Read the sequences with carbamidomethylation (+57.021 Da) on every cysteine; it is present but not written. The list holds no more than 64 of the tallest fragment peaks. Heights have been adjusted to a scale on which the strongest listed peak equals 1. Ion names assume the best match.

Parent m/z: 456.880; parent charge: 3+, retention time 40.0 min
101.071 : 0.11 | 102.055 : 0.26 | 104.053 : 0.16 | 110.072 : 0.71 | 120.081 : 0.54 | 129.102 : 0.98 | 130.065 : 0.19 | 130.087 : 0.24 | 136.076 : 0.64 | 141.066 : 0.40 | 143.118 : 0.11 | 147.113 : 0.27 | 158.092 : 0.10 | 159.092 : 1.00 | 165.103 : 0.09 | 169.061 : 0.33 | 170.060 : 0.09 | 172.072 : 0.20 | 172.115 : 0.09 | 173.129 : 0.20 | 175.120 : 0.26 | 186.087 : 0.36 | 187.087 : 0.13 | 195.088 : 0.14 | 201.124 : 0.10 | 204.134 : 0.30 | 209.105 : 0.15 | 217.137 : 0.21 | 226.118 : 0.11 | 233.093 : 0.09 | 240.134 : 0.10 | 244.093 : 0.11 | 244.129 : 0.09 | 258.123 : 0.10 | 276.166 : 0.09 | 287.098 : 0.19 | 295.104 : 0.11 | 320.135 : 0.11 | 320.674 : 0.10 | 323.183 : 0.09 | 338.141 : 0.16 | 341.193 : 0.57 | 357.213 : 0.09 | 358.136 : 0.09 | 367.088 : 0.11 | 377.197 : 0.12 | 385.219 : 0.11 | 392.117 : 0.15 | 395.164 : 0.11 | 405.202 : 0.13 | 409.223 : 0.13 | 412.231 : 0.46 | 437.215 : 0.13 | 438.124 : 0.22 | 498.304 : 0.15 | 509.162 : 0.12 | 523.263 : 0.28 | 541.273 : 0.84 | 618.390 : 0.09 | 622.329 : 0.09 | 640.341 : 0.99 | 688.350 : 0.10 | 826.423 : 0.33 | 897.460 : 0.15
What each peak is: 147.113: y1 +K, 204.134: y2 +G, 341.193: y3 +H, 412.231: y4 +A, 541.273: y5 +E, 640.341: y6 +V, 320.674: y6 2+, 826.423: y7 +W, 897.460: y8 +A, 186.087: b2 +AN, 129.102: y1-H2O, 130.087: y1-NH3, 323.183: y3-H2O, 523.263: y5-H2O, 622.329: y6-H2O, 405.202: y7-NH3 2+, 169.061: b2-NH3, 158.092: a2, 172.072: NG internal, 195.088: HG internal, 209.105: AH internal, 244.093: GDA internal, 258.123: AW internal, 287.098: NGD internal, 358.136: NGDA internal, 395.164: EAHG internal, 437.215: VEAH internal, 102.055: imm E, 110.072: imm H, 159.092: imm W
Ranking:
1) ANNGDAWVEAHGK | near certain
Molecular formula: C58H85N19O20; Matched intensity: 64%; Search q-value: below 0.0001; Source protein: Uncharacterized protein (DPMN_167084, A0A9D4EY43); Residues: 149-161; Measured neutral mass: 1367.618 Da; Order not fixed by the main ion series: A1-N2, N3-D5

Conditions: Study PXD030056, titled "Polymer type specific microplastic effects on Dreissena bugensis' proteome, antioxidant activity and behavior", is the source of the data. The sample was sourced from Dreissena rostriformis bugensis. Sample details: material: digestive gland. Protease: trypsin. What were the spectra measured on? Q Exactive HF-X.